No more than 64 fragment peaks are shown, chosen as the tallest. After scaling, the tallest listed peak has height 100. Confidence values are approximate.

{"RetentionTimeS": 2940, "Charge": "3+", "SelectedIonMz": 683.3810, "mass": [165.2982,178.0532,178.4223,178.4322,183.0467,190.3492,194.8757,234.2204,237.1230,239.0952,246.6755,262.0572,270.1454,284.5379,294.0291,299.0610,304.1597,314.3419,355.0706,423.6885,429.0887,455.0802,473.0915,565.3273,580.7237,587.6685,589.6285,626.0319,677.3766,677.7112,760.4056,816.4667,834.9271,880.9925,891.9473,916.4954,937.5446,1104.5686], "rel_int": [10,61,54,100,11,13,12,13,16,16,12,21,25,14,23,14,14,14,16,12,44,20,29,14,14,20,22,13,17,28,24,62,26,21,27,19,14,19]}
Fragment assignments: y(7) at 816.4667, y(13) 2+ at 760.4056, y(15) 2+ at 880.9925, y(15) 3+ at 587.6685, y(16) 2+ at 937.5446, b(8) at 916.4954, b(10) at 1104.5686, b(3)-H2O at 270.1454, parent-H2O 3+ at 677.3766, parent-NH3 3+ at 677.7112
Putative peptide: SSILKC[+57.0215]VQSTKPSLMIQK
Est. probability: 90%
Mods: carbamidomethylation on C6
Error: +2.0 ppm
Backbone bonds with an ion: 6 of 17
From protein: Apolipoprotein B-100 (APOB, P04114)
Observed mass: 2047.121 Da
Order not shown by the fragments: L4-K5, C6-Q8, S9-T10, P12-K18

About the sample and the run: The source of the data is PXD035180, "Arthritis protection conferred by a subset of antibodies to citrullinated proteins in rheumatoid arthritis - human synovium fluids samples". In terms of species, the sample is from Homo sapiens. Experimental condition: material: synovial fluid, immunoprecipitated; clinical group: rheumatoid arthritis. Peptides were produced with trypsin as the protease. Instrument: Orbitrap Fusion Lumos, HCD.